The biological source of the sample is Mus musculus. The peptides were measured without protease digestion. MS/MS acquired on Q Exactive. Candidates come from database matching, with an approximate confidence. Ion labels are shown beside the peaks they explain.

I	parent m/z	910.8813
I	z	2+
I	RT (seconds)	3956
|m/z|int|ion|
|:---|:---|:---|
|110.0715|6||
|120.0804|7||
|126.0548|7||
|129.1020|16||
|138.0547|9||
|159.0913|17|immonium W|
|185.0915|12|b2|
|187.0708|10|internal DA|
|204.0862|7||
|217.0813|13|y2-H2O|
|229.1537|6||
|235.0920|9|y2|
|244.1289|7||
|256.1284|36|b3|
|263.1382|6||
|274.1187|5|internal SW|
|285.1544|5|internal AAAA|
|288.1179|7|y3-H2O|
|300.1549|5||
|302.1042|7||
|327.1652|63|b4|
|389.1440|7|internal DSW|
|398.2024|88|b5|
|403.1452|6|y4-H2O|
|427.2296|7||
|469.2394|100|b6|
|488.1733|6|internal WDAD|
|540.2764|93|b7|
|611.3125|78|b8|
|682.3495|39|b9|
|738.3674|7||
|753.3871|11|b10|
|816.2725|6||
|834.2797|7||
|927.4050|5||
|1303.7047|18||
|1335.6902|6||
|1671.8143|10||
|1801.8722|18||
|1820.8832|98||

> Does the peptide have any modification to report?
Yep: acetylation on the N-terminus.

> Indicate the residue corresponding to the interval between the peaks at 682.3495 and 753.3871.
A gap of 71.0376 fits alanine (A), residue mass 71.0371.

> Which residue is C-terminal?
It is threonine (T).

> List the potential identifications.
(+42.01)-AAAAAAAAAAGDSDSWDADT (99%)

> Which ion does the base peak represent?
The ion at m/z 469.2394 is b6, corresponding to the first 6 residues (AAAAAA), charge 1+.